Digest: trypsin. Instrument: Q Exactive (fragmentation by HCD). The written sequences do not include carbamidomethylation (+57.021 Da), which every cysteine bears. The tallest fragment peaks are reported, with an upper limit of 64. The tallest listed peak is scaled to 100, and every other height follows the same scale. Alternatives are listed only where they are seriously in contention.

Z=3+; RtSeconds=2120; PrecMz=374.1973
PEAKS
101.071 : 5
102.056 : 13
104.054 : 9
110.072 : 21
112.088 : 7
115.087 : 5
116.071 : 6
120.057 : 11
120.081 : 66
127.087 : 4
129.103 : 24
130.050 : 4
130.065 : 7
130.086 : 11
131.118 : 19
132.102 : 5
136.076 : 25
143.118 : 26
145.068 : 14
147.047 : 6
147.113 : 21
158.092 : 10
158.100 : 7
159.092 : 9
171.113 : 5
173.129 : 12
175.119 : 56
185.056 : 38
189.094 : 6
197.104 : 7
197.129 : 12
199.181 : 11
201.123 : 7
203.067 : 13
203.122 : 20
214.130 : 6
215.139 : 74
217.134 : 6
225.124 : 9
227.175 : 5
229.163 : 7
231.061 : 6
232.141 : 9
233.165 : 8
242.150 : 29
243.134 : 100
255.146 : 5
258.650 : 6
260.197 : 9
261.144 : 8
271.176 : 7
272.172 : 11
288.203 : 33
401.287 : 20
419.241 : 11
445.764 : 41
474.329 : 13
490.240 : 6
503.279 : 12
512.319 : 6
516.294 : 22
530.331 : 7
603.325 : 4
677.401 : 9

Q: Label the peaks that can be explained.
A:
ion	m/z
immonium F	120.081
y1	175.119
y7++	445.764
y2	288.203
y3	401.287
immonium E	102.056
a2	203.067
y8++	503.279
y1-NH3	158.092
y5	677.401
immonium R-NH3	112.088
y4	530.331
y2-NH3	271.176
int(GRFE)	490.240
y4-H2O	512.319
b2	231.061

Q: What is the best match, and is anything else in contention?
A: DDGRFEIIR [near certain]

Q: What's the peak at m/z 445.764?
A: You are looking at y7++ at m/z 445.764, which corresponds to the last 7 residues (GRFEIIR), charge 2+.

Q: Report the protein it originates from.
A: glutamate dehydrogenase [NAD(P)(+)] (BOX15_Mlig011448g1, A0A267G5X9), residues 97 to 105 (other genes whose proteins hold it: 7).